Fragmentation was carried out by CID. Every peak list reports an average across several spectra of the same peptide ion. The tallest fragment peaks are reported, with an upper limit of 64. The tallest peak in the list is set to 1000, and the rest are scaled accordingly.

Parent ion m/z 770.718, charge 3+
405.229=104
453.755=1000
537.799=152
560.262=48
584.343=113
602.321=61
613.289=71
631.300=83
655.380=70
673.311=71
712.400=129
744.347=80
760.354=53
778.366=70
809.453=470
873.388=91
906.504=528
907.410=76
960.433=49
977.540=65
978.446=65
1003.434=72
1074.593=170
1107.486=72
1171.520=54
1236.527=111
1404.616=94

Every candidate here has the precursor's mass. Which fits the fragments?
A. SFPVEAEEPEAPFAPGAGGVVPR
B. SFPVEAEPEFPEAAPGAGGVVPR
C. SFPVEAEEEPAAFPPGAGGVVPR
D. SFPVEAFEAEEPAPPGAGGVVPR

D: SFPVEAFEAEEPAPPGAGGVVPR. b and y ions matched to peaks: 8 for A, 8 for B, 11 for C and 19 for D.

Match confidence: near certain
Peak identities: [(405.23, "y9^2+"), (453.76, "y10^2+"), (537.80, "y12^2+"), (560.26, "b5"), (584.34, "y6"), (602.32, "y13^2+"), (613.29, "b6-18"), (631.30, "b6"), (655.38, "y7"), (673.31, "internal-PVEAFE"), (712.40, "y8"), (760.35, "b7-18"), (778.37, "b7"), (809.45, "y9"), (906.50, "y10"), (907.41, "b8"), (960.43, "b9-18"), (977.54, "y11"), (978.45, "b9"), (1074.59, "y12"), (1107.49, "b10"), (1236.53, "b11"), (1404.62, "b13")]